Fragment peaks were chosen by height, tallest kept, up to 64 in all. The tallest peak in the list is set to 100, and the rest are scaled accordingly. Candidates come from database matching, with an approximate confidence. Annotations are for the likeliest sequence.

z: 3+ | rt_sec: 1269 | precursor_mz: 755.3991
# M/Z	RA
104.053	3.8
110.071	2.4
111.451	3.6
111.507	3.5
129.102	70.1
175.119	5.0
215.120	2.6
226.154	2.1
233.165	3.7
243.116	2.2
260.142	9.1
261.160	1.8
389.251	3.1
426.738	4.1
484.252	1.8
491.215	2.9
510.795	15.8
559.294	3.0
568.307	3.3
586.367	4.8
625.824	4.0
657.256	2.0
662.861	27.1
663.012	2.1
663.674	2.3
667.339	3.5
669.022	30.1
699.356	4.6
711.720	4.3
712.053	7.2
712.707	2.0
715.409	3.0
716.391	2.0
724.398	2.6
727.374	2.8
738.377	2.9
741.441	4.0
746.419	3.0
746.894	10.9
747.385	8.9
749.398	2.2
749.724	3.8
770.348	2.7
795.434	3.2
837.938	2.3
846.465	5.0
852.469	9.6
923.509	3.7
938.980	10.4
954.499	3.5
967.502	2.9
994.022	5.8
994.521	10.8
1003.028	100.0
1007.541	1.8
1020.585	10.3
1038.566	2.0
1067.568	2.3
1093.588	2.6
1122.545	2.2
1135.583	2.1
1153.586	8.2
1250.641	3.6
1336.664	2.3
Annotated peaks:
y5+	586.367
y6+	715.409
y7+	852.469
y7++	426.738
y8+	967.502
y8++	484.252
y14++	846.465
y16++	954.499
y17++	1003.028
y17+++	669.022
y18+++	711.720
b2+	260.142
y1-H2O+	129.102
y17-H2O++	994.022
y17-NH3++	994.521
b2-NH3+	243.116
prec-H2O+++	749.398
prec-NH3+++	749.724
Imm-M	104.053
Imm-H	110.071
y18+++ M+1	712.053
Best candidate: MKPSEIRNVLEDHEVRPSK
Chance of being right: 90%
Chemical formula: C96H162N30O31S | Calculated mass: 2263.1743 Da | Precursor mass error: +0.5 ppm | Cleavages seen: 8 of 18 | Source protein: Ribosomal RNA small subunit methyltransferase A (rsmA, B2UR67) | Residues: 1-19 | Organism: Akkermansia muciniphila
Likely co-fragmented peptide: LFDDPKKYDLTR, 2+, precursor 755.90. Ions: y1+ 175.119, b2+ 261.160, y3+ 389.251, b4+ 491.215, y5+ 667.339, y6+ 795.434, y8+ 1020.585, b9+ 1122.545, y10+ 1250.641

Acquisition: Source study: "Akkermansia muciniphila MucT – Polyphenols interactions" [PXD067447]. The sample originates from Akkermansia muciniphila ATCC BAA-835. Conditions of this sample: strain: MucT (ATCC BAA-835); material: cells; medium: basal medium; treatment: vehicle control; time: 21 h. Protease for the digest: trypsin. Recorded with HCD fragmentation (instrument: Orbitrap Exploris 480).